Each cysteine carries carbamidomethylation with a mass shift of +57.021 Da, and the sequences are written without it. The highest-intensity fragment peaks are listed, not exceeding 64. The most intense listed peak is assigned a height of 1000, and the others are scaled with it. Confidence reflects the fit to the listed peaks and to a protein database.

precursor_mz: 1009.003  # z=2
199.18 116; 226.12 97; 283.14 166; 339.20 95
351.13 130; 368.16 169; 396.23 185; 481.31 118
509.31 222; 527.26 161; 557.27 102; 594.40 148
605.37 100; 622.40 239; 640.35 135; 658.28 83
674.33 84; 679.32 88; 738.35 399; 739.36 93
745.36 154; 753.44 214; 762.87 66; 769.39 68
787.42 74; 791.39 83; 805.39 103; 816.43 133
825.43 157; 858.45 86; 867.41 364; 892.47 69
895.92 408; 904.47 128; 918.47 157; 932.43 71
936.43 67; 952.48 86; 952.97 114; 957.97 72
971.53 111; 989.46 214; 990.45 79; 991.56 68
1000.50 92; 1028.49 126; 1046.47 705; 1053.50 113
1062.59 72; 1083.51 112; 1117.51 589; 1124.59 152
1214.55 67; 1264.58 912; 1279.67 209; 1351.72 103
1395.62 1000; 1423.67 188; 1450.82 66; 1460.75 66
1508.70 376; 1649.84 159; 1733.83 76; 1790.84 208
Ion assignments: y2 +WY (368.16), y6 (738.35), y8 +GH (932.43), y9 +G (989.46), y10 +G (1046.47), y11 +A (1117.51), y12 +F (1264.58), y13 +M (1395.62), y14 +L (1508.70), y16 +PQ (1733.83), y16 2+ (867.41), y17 +G (1790.84), y17 2+ (895.92), y18 2+ +L (952.48), b5 (509.31), b6 +L (622.40), b7 +M (753.44), b13 (1279.67), b17 (1649.84), b17 2+ (825.43), b18 2+ +W (918.47), b6-NH3 (605.37), b12-H2O (1124.59), b15-NH3 (1460.75), b17-H2O 2+ (816.43), a2 (199.18), a5 (481.31), a6 (594.40), parent-NH3 2+ (1000.50), internal-PQ (226.12), internal-GPQ (283.14), internal-PQL (339.20), internal-LGPQ (396.23)
Peptide matches:
  LLGPQLMFAGGGHPTTAWY | 99%
Modified residues: none
Protein: Prolipoprotein diacylglyceryl transferase (lgt, A0A0D8FWM8)
Location: 135-153
Taxon: Ferrimicrobium acidiphilum
Order not shown by the fragments: P4-Q5, G12-H13, P14-A17

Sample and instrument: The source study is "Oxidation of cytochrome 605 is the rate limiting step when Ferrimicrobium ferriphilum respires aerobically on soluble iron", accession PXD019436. Sample from Ferrimicrobium acidiphilum DSM 19497. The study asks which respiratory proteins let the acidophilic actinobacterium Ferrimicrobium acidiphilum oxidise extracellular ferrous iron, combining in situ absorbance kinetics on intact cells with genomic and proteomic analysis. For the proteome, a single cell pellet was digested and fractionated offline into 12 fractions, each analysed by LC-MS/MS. Conditions of this sample: strain: DSM 19497; material: cells. Protease: trypsin. Recorded with HCD fragmentation (instrument: Orbitrap Fusion).